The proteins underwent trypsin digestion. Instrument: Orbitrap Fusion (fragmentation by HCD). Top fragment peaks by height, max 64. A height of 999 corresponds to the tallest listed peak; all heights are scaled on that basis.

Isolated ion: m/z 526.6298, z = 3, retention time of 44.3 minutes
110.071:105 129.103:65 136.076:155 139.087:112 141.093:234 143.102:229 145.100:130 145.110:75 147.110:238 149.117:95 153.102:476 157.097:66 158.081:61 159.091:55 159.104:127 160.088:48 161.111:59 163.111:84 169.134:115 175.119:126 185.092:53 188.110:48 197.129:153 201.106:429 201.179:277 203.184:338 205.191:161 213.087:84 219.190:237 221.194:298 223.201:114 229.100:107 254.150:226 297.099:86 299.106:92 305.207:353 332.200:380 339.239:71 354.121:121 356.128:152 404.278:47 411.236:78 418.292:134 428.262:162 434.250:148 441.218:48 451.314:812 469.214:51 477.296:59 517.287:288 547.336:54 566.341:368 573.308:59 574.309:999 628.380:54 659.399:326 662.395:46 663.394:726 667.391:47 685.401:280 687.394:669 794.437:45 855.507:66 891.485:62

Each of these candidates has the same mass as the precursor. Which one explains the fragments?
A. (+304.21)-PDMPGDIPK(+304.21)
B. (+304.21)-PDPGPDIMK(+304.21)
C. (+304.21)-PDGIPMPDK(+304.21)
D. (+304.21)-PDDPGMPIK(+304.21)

Candidate C.

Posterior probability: 0.99
Ion assignments: 332.20 (y3^2), 451.31 (y1), 517.29 (b2), 566.34 (y2), 574.31 (b3), 659.40 (a4), 663.39 (y3), 687.39 (b4), 794.44 (y4), 891.49 (y5)